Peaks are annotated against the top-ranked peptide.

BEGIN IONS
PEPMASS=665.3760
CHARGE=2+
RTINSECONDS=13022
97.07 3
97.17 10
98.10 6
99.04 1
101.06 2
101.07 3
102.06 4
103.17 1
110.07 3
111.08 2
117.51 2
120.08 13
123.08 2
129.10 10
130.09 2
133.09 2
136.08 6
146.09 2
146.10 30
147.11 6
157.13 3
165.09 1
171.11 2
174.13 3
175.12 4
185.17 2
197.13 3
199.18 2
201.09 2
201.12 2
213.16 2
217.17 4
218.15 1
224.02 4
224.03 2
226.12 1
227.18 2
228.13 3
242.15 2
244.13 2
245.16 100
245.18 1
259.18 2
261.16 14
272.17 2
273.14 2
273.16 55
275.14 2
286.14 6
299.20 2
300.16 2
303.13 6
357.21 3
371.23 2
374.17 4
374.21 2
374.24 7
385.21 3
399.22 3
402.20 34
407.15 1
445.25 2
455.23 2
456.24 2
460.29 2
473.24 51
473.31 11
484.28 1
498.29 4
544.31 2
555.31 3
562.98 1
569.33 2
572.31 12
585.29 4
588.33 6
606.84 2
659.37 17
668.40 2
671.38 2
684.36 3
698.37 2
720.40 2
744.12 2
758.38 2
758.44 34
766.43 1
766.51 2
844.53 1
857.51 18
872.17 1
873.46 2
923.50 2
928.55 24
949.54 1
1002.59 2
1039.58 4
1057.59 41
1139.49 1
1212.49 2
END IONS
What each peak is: 147.11 (y1 +K) | 261.16 (y2 +N) | 374.24 (y3 +L) | 473.31 (y4 +V) | 588.33 (y5 +D) | 659.37 (y6 +A) | 758.44 (y7 +V) | 857.51 (y8 +V) | 928.55 (y9 +A) | 1057.59 (y10 +E) | 273.16 (b2 +(+26)-VF) | 402.20 (b3 +E) | 473.24 (b4 +A) | 572.31 (b5 +V) | 671.38 (b6 +V) | 129.10 (y1-H2O) | 130.09 (y1-NH3) | 244.13 (y2-NH3) | 357.21 (y3-NH3) | 1039.58 (y10-H2O) | 455.23 (b4-H2O) | 98.10 (a1) | 245.16 (a2) | 374.21 (a3) | 445.25 (a4) | 544.31 (a5) | 171.11 (internal AV) | 185.17 (internal VL-CO) | 201.09 (internal EA) | 213.16 (internal VL) | 228.13 (internal LN) | 286.14 (internal VAD) | 300.16 (internal EAV) | 385.21 (internal VVAD) | 399.22 (internal EAVV) | 102.06 (immonium E) | 120.08 (immonium F)
Sequence: (+26)-VFEAVVADVLNK (80%)
Neutral mass: 1328.737 Da

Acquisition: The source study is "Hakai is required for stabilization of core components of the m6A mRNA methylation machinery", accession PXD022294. Origin (species): Drosophila melanogaster. Sample conditions: strain: S2R+; material: cells; genotype: control knockdown (lacZ dsRNA). The proteins underwent trypsin digestion. Run on Q Exactive Plus, fragmented with HCD.